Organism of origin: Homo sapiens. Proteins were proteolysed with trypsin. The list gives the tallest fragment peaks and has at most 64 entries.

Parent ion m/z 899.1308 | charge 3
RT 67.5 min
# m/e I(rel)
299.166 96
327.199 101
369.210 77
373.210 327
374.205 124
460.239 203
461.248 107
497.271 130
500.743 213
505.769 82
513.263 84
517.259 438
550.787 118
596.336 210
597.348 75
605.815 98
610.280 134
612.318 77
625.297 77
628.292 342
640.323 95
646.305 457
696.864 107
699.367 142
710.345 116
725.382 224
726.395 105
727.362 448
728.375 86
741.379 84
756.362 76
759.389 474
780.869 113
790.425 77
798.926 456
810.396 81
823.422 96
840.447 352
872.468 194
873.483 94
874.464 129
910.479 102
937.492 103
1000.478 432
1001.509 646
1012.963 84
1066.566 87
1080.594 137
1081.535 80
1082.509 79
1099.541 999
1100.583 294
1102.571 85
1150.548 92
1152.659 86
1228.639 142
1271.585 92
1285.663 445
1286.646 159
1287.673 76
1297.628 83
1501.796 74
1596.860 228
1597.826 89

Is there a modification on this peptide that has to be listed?
Yes, specifically carbamidomethylation on C9.

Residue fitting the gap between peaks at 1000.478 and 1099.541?
The gap amounts to 99.063; the matching residue is valine (V) at residue mass 99.068.

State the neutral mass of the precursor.
Multiplying (m/z − 1.00728) by 3 gives a neutral mass of 2694.371 Da.

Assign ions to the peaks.
1099.541 b10
1001.509 y9
759.389 y7
646.305 y6
798.926 y15 2+
727.362 b7
1285.663 y12
517.259 y5
1000.478 b9
840.447 b8
628.292 b6
373.210 y3
1100.583 y10
1596.860 y15
596.336 PTIGQV internal
460.239 y4
872.468 y8
699.367 a7
1228.639 y11
610.280 b6-H2O
497.271 PTIGQ internal
550.787 y10 2+
710.345 b7-NH3
327.199 b3
605.815 y11-H2O 2+
823.422 b8-NH3
513.263 b5
741.379 y7-H2O
1297.628 b12
1081.535 b10-H2O
1082.509 b10-NH3
369.210 PTIG internal
790.425 y15-NH3 2+

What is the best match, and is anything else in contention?
VVQEGDVLC(cam)VPTIGQVEILEGSPEK
Estimated confidence: 99%

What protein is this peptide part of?
Peroxisomal ATPase PEX6 (PEX6, Q13608), residues 350 to 374.

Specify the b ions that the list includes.
b3, b5, b6, b7, b8, b9, b10 and b12.